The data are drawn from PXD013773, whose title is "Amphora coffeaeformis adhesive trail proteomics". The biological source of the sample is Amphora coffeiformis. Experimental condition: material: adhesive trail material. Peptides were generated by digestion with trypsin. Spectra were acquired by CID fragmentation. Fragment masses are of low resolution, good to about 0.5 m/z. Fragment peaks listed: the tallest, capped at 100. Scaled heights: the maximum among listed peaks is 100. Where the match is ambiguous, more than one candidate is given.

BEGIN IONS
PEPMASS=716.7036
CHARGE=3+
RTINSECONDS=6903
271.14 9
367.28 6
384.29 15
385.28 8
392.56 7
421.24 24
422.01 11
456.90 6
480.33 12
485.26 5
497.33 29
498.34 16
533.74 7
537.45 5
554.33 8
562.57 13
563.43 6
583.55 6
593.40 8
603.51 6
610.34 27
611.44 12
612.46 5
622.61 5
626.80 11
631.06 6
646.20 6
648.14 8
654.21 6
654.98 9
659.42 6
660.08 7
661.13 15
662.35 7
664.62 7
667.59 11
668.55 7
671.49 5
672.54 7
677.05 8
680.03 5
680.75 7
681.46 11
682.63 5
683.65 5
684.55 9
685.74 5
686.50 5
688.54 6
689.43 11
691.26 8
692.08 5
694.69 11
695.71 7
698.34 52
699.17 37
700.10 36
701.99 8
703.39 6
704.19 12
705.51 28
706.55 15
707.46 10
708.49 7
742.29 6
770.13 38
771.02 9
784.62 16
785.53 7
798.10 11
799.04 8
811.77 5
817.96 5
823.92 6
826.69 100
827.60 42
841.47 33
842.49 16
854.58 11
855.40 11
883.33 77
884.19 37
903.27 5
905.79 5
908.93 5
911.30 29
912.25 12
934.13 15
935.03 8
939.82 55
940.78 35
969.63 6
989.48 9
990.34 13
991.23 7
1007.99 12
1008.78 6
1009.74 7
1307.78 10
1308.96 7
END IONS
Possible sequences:
1. GNVLIIDENGPGKPPD(+57.02)DNVK, 35%
2. GNVLIIDENGPGKPPDD(+57.02)NVK, 30%
3. GNVLIIDE(+57.02)NGPGKPPDDNVK, 5%
Localization is not certain.
Observed mass: 2147.089 Da
Assignments, taking the likeliest candidate: 271.14 (b3), 367.28 (b4-NH3), 384.29 (b4), 421.24 (y7^2), 480.33 (b5-NH3), 497.33 (b5), 562.57 (y10^2), 593.40 (b6-NH3), 610.34 (b6), 611.44 (b6 13C), 626.80 (y17^3), 770.13 (y14^2), 826.69 (y15^2), 841.47 (y7), 842.49 (y7 13C), 854.58 (b8), 883.33 (y16^2), 939.82 (y17^2), 969.63 (y8), 989.48 (y18^2), 1307.78 (b13), 1308.96 (b13 13C)